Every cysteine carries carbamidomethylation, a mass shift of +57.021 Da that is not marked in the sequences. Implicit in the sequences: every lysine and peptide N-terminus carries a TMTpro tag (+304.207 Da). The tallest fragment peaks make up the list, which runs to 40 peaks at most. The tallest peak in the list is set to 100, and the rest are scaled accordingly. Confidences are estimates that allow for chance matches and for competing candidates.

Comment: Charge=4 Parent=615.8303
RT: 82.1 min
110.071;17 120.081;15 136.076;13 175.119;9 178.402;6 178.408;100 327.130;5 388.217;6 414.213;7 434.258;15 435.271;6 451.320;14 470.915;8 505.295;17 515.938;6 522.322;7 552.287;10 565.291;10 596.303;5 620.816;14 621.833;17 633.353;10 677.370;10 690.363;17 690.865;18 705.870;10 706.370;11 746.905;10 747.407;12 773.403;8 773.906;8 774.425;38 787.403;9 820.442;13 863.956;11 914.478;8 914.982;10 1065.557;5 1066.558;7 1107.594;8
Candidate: unidentified
Observed mass: 2459.292 Da

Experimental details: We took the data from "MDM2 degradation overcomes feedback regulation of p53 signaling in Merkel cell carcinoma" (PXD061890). Sample species: Homo sapiens. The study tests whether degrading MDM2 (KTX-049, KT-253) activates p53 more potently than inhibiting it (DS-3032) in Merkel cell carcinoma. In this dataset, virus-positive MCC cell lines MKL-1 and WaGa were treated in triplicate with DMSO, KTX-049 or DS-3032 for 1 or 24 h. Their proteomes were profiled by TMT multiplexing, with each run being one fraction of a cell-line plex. Proteins were cut into peptides with trypsin. Peptides were fragmented with HCD and the spectra were recorded on Orbitrap Fusion Lumos.